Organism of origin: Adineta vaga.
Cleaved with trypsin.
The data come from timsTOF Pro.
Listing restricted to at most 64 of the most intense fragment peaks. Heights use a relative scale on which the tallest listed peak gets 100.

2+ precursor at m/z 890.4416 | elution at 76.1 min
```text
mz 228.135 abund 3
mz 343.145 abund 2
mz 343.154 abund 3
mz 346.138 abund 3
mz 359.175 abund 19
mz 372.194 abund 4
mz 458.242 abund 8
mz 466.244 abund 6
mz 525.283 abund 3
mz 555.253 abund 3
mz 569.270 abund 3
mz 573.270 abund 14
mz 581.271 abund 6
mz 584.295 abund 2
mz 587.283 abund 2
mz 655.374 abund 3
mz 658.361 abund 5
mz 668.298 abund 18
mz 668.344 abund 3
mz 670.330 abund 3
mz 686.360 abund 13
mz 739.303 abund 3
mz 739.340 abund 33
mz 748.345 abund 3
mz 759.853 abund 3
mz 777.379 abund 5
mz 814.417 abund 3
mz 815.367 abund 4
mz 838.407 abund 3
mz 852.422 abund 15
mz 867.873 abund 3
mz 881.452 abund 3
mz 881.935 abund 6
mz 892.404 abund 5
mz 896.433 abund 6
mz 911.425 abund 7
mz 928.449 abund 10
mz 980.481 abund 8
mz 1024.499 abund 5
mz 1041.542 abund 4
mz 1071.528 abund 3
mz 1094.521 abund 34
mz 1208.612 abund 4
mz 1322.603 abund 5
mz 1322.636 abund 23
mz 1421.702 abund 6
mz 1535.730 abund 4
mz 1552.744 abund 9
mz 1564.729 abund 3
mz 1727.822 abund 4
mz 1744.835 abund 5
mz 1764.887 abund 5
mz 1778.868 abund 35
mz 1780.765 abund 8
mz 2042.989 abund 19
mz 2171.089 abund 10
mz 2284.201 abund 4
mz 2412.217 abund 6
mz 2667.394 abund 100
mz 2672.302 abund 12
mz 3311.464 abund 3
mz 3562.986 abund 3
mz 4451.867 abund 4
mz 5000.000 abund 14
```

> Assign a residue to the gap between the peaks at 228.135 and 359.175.
It works out to 131.040, which fits methionine (M) (residue mass 131.040).

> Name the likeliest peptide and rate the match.
NLMVDINQLASDYQR (99%)

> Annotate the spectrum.
466.24  y3
581.27  y4
668.30  y5
739.34  y6
852.42  y7
980.48  y8
1094.52  y9
1322.64  y11
1421.70  y12
1552.74  y13
228.14  b2
359.18  b3
458.24  b4
573.27  b5
686.36  b6
928.45  b8
1041.54  b9
1535.73  y13-NH3
555.25  b5-H2O
668.34  b6-H2O
911.43  b8-NH3
1024.50  b9-NH3
658.36  a6
881.94  prec-NH3^2+

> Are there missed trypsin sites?
No.

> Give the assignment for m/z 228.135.
The annotation at m/z 228.135 is b2, which stands for the first 2 residues (NL), charge 1+.

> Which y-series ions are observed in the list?
y3, y4, y5, y6, y7, y8, y9, y11, y12 and y13.